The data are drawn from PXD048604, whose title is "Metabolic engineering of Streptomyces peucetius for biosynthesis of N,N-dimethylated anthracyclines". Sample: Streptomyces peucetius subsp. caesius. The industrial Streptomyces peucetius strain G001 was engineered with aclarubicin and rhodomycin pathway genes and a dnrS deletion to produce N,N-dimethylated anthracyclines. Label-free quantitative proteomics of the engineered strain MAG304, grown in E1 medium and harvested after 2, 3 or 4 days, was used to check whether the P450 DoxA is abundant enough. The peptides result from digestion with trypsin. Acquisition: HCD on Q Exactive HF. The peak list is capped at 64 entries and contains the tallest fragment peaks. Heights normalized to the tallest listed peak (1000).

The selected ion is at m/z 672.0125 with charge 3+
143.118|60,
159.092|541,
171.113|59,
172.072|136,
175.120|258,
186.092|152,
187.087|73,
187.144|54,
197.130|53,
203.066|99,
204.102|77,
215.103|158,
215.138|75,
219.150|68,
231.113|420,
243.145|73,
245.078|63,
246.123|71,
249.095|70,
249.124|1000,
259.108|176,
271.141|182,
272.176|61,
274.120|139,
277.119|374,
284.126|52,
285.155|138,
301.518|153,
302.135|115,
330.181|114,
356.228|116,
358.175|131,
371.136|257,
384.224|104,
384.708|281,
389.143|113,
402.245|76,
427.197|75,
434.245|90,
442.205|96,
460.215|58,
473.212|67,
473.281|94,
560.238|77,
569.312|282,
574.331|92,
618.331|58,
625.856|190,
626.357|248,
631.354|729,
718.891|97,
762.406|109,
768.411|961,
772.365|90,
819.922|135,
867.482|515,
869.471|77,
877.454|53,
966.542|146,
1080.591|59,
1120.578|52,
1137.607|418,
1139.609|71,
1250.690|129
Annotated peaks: int(LG-CO) (143.12), imm W (159.09), int(LG) (171.11), int(GN) (172.07), y1 (175.12), int(DS) (203.07), int(VD) (215.10), int(SW-CO) (246.12), a2 (249.12), b2-H2O (259.11), int(GNV) (271.14), int(SW) (274.12), b2 (277.12), int(VDS-H2O) (284.13), int(LGN) (285.16), int(VDS) (302.14), b3-H2O (358.18), int(DSW-H2O) (371.14), int(LGNV) (384.22), y8++ (384.71), int(DSW) (389.14), y4 (402.25), y9++ (434.25), b4-H2O (473.21), y5 (473.28), b5-H2O (560.24), y12++ (569.31), y6 (574.33), y13++ (625.86), y13++ isotope (626.36), y7 (631.35), y14++ (718.89), y15++ (762.41), y8 (768.41), y16++ (819.92), y9 (867.48), y17++ (869.47), y10 (966.54), y11 (1080.59), y12-NH3 (1120.58), y12 (1137.61), y13 (1250.69)
Possible identities:
1. EFVDSWLGNVVHGTAGAVR, probability 0.99
Molecular formula: C90H136N26O27
Backbone bonds with an ion: 15 of 18
Measured neutral mass: 2013.016 Da
Residues the ladder does not order: E1-F2, G16-V18